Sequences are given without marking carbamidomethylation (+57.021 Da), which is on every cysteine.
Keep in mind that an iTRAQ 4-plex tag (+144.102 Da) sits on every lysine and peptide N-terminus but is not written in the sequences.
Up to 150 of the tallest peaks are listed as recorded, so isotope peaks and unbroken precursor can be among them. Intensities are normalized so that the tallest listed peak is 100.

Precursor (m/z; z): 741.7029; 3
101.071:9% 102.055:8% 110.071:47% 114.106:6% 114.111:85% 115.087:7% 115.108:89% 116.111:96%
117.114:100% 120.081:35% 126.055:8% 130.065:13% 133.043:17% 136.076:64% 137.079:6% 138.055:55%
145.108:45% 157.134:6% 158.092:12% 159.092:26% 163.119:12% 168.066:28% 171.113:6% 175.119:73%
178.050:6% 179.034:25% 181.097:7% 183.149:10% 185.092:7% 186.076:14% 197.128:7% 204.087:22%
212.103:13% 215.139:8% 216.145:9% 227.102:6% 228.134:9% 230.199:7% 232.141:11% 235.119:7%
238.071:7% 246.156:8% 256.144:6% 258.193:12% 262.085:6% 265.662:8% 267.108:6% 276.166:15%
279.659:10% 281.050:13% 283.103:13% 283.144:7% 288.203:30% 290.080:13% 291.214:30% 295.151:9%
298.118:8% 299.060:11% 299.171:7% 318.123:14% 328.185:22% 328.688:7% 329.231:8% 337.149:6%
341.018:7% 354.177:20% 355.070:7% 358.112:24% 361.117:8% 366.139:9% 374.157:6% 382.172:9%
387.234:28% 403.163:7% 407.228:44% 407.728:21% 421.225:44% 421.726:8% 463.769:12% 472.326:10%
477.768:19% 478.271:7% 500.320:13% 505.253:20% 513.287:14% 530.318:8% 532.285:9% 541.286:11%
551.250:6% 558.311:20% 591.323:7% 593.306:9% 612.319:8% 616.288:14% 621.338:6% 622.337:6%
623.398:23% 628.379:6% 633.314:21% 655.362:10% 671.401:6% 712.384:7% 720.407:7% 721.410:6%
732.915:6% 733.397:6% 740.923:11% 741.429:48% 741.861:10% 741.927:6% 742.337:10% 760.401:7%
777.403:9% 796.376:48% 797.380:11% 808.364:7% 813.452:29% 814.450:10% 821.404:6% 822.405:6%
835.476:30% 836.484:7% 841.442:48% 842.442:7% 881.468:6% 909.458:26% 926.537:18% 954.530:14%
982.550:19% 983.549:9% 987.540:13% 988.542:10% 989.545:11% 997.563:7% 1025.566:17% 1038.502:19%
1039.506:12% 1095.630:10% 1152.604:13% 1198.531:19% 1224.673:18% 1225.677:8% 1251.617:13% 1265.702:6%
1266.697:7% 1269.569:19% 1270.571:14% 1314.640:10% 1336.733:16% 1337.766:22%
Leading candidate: RQEPWIACELYQGLCR
Confidence: 99%
Modifications: only the fixed ones; Precursor error: +1.0 ppm; Bonds covered: 12 of 15; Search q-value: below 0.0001; Protein: Beta-defensin 29 (Defb29, Q8BGW9); Protein positions: 33-48; Protein's organism: Mus musculus
Annotation: 175.12 y1, 505.25 y4, 633.31 y5, 796.38 y6, 909.46 y7, 1038.50 y8, 1198.53 y9, 1269.57 y10, 215.14 b2²⁺, 558.31 b3, 279.66 b3²⁺, 655.36 b4, 328.19 b4²⁺, 841.44 b5, 421.23 b5²⁺, 954.53 b6, 477.77 b6²⁺, 1025.57 b7, 513.29 b7²⁺, 593.31 b8²⁺, 1314.64 b9, 158.09 y1-NH3, 318.12 y2-NH3, 616.29 y5-NH3, 541.29 b3-NH3, 530.32 a3, 813.45 a5, 926.54 a6, 997.56 a7, 299.17 QGL internal, 361.12 ACE internal, 403.16 CEL internal, 101.07 immonium Q, 102.06 immonium E, 133.04 immonium C(cam), 136.08 immonium Y, 159.09 immonium W, 145.11 tag ion, 114.11 reporter ion, 114.11 reporter ion, 115.11 reporter ion, 116.11 reporter ion, 117.11 reporter ion, 137.08 immonium Y+i, 328.69 b4²⁺+i, 421.73 b5²⁺+i, 478.27 b6²⁺+i, 797.38 y6+i, 814.45 a5+i, 842.44 b5+i, 1039.51 y8+i, 1270.57 y10+i

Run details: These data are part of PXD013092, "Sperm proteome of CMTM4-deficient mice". The sample was prepared from Mus musculus. Recorded for this sample: material: sperm; itraq mix: Cmtm4 knockout and wild type. Cleaved with trypsin. Analysis was carried out on Q Exactive.